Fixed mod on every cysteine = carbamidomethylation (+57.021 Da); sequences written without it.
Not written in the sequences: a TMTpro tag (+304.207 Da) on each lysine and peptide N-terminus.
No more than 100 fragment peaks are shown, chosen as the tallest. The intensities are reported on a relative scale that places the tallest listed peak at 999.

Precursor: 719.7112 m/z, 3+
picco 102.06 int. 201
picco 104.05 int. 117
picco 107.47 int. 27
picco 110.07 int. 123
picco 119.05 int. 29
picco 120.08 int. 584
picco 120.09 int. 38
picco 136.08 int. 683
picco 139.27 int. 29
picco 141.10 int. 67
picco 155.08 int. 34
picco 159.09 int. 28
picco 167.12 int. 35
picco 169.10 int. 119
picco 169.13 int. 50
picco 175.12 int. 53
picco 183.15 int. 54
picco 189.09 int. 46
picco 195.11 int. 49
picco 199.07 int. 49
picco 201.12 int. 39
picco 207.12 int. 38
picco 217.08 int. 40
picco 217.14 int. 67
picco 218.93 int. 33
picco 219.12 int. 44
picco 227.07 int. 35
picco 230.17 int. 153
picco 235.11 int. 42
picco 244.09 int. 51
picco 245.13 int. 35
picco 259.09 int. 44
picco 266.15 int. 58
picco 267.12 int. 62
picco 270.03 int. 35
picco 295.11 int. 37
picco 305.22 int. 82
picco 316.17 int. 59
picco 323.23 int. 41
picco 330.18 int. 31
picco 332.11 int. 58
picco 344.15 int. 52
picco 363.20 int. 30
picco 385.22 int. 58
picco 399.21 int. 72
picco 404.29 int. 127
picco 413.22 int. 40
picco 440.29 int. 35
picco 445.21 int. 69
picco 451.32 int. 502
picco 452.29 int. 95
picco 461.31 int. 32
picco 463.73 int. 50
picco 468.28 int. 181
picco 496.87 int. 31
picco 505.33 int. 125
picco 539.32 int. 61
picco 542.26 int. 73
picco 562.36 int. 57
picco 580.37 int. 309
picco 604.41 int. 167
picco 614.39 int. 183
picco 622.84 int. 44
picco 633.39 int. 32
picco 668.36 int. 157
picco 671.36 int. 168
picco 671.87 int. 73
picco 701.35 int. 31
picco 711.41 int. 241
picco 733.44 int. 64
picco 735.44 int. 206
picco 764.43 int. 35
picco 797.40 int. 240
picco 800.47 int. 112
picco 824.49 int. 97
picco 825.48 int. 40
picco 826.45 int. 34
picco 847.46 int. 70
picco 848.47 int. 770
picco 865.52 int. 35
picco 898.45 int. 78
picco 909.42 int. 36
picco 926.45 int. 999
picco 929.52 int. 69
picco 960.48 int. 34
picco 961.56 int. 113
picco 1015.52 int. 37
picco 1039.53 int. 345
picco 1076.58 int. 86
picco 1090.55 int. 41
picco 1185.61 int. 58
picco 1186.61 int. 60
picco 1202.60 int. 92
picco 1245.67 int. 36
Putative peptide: FSEEEIYMLMEK, probability 99%
Elemental formula: C85[13C]14H155N15[15N]4O29S2 | Theoretical neutral mass: 2156.1031 Da | Mass error: +4.0 ppm | Cleavages seen: 11 of 11 | Species: Mus musculus | Residues the ladder does not order: none
Annotation: {"102.06": "E immonium", "104.05": "M immonium", "120.08": "F immonium", "136.08": "Y immonium", "189.09": "internal SE-CO", "199.07": "internal SE-H2O", "217.08": "internal SE", "217.14": "internal ML-CO", "245.13": "internal ML", "259.09": "internal EE", "267.12": "internal YM-CO", "295.11": "internal YM", "305.22": "whole tag", "451.32": "y1", "452.29": "b1", "539.32": "b2", "562.36": "y2-H2O", "580.37": "y2", "668.36": "b3", "711.41": "y3", "797.40": "b4", "824.49": "y4", "898.45": "a5", "926.45": "b5", "1039.53": "b6", "1202.60": "b7"}

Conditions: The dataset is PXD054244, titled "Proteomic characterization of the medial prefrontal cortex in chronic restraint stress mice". Species of origin: Mus musculus. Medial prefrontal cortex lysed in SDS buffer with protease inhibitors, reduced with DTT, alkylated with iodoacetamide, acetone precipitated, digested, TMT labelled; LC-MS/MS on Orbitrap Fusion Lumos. Digested with trypsin. Spectra from Orbitrap Fusion Lumos.